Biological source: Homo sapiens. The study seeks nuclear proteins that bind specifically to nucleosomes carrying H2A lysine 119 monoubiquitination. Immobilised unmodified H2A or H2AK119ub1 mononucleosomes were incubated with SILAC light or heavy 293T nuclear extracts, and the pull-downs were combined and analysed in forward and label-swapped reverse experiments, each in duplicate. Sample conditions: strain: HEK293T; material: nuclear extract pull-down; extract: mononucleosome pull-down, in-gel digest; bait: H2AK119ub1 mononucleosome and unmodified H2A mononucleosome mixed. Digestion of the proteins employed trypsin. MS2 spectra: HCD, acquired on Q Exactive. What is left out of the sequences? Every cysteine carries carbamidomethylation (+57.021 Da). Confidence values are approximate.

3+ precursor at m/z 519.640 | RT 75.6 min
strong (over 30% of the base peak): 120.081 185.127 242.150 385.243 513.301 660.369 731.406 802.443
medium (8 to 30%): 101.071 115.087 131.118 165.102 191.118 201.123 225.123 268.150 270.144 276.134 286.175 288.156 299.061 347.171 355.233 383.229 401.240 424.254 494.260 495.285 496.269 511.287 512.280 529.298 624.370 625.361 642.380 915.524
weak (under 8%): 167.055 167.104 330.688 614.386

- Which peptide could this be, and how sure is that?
  IQLSSLIAAFQVTR(+10.01) (99%)

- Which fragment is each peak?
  {"101.071": "imm Q", "120.081": "imm F", "185.127": "y1", "201.123": "int. LS", "225.123": "b2-NH3", "242.150": "b2", "270.144": "int. LSS-H2O", "276.134": "int. FQ", "286.175": "y2", "288.156": "int. LSS", "330.688": "y5++", "347.171": "int. AFQ", "355.233": "b3", "385.243": "y3", "401.240": "int. LSSL", "424.254": "b4-H2O", "495.285": "y4-H2O", "496.269": "y4-NH3", "511.287": "b5-H2O", "513.301": "y4", "529.298": "b5", "614.386": "a6", "624.370": "b6-H2O", "625.361": "b6-NH3", "642.380": "b6", "660.369": "y5", "731.406": "y6", "802.443": "y7", "915.524": "y8"}

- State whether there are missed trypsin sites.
  Zero missed sites.

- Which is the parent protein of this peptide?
  Replication factor C subunit 5 (RFC5, P40937), residues 320 to 333.